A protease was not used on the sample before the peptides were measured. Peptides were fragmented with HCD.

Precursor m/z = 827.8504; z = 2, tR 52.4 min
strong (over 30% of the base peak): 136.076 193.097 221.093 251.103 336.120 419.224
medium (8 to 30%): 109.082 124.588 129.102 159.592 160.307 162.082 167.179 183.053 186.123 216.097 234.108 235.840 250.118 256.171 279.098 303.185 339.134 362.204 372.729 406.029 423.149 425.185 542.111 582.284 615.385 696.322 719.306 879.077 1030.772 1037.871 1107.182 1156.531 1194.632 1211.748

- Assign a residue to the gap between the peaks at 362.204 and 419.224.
  A gap of 57.020 fits glycine (G), residue mass 57.021.

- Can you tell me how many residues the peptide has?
  15 residues long.

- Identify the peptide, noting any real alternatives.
  GYDYSQGSTNYGKSQ [99%]

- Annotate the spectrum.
  136.076 (Y immonium), 186.123 (int. GK), 193.097 (a2), 216.097 (y2-H2O), 221.093 (b2), 234.108 (y2), 251.103 (int. YS), 279.098 (int. YD), 336.120 (b3), 362.204 (y3), 419.224 (y4), 582.284 (y5), 696.322 (y6), 1156.531 (y11)

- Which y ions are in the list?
  y2, y3, y4, y5, y6 and y11.